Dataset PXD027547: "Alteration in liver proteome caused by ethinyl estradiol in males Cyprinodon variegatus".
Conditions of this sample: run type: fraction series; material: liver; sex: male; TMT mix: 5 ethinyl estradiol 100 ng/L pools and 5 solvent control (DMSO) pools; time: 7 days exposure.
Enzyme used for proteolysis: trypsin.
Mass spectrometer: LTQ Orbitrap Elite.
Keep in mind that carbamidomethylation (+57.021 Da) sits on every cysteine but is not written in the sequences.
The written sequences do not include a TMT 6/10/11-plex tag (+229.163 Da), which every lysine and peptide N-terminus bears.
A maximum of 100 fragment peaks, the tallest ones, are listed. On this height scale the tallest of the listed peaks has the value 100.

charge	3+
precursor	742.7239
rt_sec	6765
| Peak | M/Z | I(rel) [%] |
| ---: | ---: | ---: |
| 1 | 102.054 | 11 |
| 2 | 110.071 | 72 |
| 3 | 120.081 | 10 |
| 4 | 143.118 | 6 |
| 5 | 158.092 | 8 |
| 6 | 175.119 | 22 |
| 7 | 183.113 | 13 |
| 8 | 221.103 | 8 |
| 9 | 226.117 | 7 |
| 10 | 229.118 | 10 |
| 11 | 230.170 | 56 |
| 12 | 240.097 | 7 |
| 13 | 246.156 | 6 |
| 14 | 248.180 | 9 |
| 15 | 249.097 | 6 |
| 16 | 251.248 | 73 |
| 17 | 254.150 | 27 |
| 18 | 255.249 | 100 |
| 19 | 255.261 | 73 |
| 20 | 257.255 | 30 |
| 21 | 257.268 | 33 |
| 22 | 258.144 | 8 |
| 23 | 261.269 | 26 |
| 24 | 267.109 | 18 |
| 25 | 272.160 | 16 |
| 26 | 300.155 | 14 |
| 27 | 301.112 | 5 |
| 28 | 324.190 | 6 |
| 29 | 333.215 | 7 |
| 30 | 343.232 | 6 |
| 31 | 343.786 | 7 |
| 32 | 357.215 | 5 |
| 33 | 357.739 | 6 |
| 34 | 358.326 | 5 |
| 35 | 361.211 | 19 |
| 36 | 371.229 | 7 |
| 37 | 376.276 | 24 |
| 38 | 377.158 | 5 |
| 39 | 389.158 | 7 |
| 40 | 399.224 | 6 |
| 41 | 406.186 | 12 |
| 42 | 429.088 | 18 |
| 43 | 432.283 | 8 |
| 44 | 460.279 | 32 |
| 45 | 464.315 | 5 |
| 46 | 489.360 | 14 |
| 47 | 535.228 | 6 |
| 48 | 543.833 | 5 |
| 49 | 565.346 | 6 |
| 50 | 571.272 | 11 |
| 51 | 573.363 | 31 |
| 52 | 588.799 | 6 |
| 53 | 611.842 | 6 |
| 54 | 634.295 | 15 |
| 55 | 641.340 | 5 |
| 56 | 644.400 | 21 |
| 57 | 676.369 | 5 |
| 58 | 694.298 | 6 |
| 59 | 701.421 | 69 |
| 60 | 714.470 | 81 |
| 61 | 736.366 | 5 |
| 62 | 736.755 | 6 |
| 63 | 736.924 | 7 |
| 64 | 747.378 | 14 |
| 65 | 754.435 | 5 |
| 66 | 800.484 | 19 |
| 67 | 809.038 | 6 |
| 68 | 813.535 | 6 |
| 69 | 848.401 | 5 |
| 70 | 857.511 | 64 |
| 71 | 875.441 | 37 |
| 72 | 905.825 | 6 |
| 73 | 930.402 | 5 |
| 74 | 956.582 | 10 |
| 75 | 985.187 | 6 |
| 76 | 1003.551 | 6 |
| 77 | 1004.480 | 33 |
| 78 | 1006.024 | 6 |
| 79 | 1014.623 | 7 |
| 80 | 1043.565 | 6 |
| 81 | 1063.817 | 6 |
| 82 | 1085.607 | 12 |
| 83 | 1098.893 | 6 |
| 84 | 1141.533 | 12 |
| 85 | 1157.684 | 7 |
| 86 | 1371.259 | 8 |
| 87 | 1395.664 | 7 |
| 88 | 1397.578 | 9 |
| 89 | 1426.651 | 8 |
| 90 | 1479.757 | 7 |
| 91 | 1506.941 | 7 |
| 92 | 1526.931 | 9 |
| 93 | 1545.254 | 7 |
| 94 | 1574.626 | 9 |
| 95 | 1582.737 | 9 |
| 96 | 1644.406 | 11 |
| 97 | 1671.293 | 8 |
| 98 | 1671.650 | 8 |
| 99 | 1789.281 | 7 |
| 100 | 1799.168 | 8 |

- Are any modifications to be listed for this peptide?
  No reportable modification.

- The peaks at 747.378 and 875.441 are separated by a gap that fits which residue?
  The observed gap, 128.063, agrees with the residue mass of glutamine (Q), 128.059.

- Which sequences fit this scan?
  MVLAGVGVEHEQLVECAR
How sure: 0.99

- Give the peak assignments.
  102.05 (imm E), 110.07 (imm H), 158.09 (y1-NH3), 175.12 (y1), 230.17 (tag ion), 246.16 (y2), 333.22 (a1), 361.21 (b1), 389.16 (y3-NH3), 406.19 (y3), 432.28 (a2), 460.28 (b2), 535.23 (y4), 571.27 (y9++), 573.36 (b3), 611.84 (b10++), 634.30 (y5), 644.40 (b4), 676.37 (b11++), 701.42 (b5), 747.38 (y6), 800.48 (b6), 857.51 (b7), 875.44 (y7), 956.58 (b8), 1004.48 (y8), 1085.61 (b9), 1141.53 (y9)

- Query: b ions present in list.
  b1, b2, b3, b4, b5, b6, b7, b8, b9, b10 and b11.